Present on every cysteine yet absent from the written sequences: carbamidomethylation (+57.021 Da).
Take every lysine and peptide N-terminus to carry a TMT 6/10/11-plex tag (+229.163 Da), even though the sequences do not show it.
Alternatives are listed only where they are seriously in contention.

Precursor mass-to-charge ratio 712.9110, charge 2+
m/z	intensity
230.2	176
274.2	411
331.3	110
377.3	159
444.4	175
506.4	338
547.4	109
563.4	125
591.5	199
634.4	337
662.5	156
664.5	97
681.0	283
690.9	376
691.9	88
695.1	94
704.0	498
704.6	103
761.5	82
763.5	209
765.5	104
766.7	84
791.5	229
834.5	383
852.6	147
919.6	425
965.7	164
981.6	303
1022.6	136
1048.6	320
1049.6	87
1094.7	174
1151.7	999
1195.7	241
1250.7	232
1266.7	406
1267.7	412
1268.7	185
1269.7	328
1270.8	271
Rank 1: TLFAESGNK
Probability: 99%
Elemental formula: C58[13C]8H107N13[15N]2O19
Precursor error: -0.2 ppm
Share of listed intensity explained: 32%
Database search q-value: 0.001
Source protein: Acylglycerol kinase, mitochondrial (AGK, Q53H12)
Position in protein: 163-171
Organism: Homo sapiens
Measured neutral mass: 1423.807 Da
Peptide ends: one end was not made by the enzyme
Order not shown by the fragments: G7-N8
Ions assigned: 547.4 is y3, 634.4 is y4, 763.5 is y5, 834.5 is y6, 981.6 is y7, 1094.7 is y8, 331.3 is b1, 444.4 is b2, 591.5 is b3, 662.5 is b4, 791.5 is b5, 1049.6 is b8, 563.4 is a3, 704.0 is precursor-H2O 2+

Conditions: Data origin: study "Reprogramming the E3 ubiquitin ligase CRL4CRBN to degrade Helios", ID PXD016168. The biological material was derived from Homo sapiens. Conditions of this sample: run type: fraction series; strain: Jurkat; material: cells; health: T-cell acute lymphoblastic leukemia cell line; time: 4 hours; tmt channels: vehicle (DMSO) x3, ALV1 1 µM, ALV2 1 µM; fraction: 21. Cleaved with trypsin. The fragmentation method was CID, and the measurements were made on Orbitrap Fusion Lumos. The fragment scans are low resolution (about ±0.5 m/z).